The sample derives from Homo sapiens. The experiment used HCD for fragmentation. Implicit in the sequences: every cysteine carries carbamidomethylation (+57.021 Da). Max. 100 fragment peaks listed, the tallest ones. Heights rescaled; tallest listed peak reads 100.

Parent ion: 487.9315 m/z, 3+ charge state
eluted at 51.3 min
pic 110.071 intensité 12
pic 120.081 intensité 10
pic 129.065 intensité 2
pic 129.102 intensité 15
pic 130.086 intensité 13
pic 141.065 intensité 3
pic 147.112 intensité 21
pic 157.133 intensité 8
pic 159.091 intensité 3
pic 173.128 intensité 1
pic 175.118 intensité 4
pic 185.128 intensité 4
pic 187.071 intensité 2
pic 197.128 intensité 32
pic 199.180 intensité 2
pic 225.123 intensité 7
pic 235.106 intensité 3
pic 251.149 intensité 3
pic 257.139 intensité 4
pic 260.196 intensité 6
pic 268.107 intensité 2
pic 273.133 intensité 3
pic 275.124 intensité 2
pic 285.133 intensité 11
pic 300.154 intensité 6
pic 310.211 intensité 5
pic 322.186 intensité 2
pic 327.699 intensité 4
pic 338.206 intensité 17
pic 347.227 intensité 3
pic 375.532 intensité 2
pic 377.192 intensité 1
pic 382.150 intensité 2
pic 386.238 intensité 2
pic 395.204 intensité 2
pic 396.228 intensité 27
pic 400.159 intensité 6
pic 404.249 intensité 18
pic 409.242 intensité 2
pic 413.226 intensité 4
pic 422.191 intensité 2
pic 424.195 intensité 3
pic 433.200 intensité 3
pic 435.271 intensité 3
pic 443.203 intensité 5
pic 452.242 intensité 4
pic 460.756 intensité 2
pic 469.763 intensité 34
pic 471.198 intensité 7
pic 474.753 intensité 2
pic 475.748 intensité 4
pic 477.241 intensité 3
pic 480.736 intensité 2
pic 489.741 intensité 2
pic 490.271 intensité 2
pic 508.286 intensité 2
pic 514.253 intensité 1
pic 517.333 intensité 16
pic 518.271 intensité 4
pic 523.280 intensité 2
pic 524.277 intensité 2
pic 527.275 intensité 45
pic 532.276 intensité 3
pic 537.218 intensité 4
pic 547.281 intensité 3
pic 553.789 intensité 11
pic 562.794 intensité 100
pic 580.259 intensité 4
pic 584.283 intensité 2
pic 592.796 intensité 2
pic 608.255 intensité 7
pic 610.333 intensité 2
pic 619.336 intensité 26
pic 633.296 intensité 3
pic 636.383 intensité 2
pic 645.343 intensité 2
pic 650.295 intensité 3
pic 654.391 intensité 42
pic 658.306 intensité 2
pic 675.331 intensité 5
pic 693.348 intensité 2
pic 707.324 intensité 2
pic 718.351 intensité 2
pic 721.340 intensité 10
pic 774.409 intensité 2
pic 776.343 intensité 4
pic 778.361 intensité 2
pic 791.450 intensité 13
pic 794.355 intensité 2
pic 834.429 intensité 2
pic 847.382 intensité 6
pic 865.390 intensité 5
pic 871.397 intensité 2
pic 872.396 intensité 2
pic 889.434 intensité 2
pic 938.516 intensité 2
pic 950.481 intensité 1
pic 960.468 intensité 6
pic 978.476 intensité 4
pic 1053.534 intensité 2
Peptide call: (-17.03)-QLLADFHHIGSIK (prob. 0.99)
Calculated monoisotopic mass: 1460.7776 Da; Precursor mass error: -3.4 ppm; Share of listed intensity explained: 78%; Protein: Ly6/PLAUR domain-containing protein 4 (LYPD4, Q6UWN0); Measured neutral mass: 1460.773 Da; Stretches of unproven order: Q1-L2
Explained peaks: 110.071 immonium H, 120.081 immonium F, 129.102 y1-H2O, 130.086 y1-NH3, 147.112 y1, 157.133 LA-CO internal, 185.128 LA internal, 187.071 AD internal, 197.128 a2, 225.123 b2, 251.149 HI internal, 257.139 FH-CO internal, 260.196 y2, 275.124 HH internal, 285.133 FH internal, 300.154 LAD internal, 310.211 a3, 327.699 y6^2, 338.206 b3, 347.227 y3, 375.532 y10^3, 386.238 y4-H2O, 395.204 HIGS internal, 396.228 y7^2, 400.159 DFH internal, 404.249 y4, 409.242 b4, 413.226 y11^3, 422.191 FHH internal, 460.756 y8-H2O^2, 469.763 y8^2, 471.198 ADFH internal, 517.333 y5, 518.271 y9-H2O^2, 527.275 y9^2, 537.218 DFHH internal, 553.789 y10-H2O^2, 562.794 y10^2, 592.796 b11-H2O^2, 610.333 y11-H2O^2, 619.336 y11^2, 636.383 y6-H2O, 654.391 y6, 791.450 y7, 938.516 y8, 1053.534 y9